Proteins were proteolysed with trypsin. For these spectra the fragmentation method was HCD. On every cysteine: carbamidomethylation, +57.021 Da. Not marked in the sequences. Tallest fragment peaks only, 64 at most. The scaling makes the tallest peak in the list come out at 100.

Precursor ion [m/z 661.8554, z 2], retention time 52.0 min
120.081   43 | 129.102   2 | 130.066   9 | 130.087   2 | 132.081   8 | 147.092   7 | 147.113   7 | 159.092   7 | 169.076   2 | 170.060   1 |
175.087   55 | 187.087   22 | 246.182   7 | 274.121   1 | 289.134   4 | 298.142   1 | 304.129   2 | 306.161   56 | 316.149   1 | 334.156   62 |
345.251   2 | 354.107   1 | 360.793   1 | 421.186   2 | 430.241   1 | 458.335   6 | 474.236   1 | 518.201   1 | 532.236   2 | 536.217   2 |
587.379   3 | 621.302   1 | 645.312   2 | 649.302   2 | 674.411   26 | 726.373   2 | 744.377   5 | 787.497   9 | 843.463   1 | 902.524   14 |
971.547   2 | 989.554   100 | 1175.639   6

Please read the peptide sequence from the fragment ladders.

The precursor, m/z 661.8554 with charge state 2+, has neutral mass 1321.696 Da.

Series: y; read from: C-terminus; start: water plus a proton (19.018):
y1 147.113: +128.095 = K
y2 246.182: +99.069 = V
y3 345.251: +99.069 = V
y4 458.335: +113.084 = L/I
y5 587.379: +129.044 = E
y6 674.411: +87.032 = S
y7 787.497: +113.086 = L/I
y8 902.524: +115.027 = D
y9 989.554: +87.030 = S
y10 1175.639: +186.085 = W
Last y ion to whole peptide (MH+): 147.06 = F

We read the b series from the N-terminus, starting from a proton (1.007):
b2 334.156: +333.149 = perhaps F + W (order unknown)
b3 421.186: +87.030 = S
b4 536.217: +115.031 = D
b5 649.302: +113.085 = L/I

This spectrum was matched to FWSDISELVVK, which has a computed mass of 1321.692 Da. These steps cannot tell L from I.

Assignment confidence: 0.99
Peak identities: immonium F at 120.081 | y1-H2O at 129.102 | y1-NH3 at 130.087 | y1 at 147.113 | immonium W at 159.092 | y2 at 246.182 | internal WS at 274.121 | a2 at 306.161 | b2-H2O at 316.149 | b2 at 334.156 | y3 at 345.251 | b3 at 421.186 | y4 at 458.335 | b4-H2O at 518.201 | b4 at 536.217 | y5 at 587.379 | a5 at 621.302 | b5 at 649.302 | y6 at 674.411 | y7 at 787.497 | y8 at 902.524 | y9-H2O at 971.547 | y9 at 989.554 | y10 at 1175.639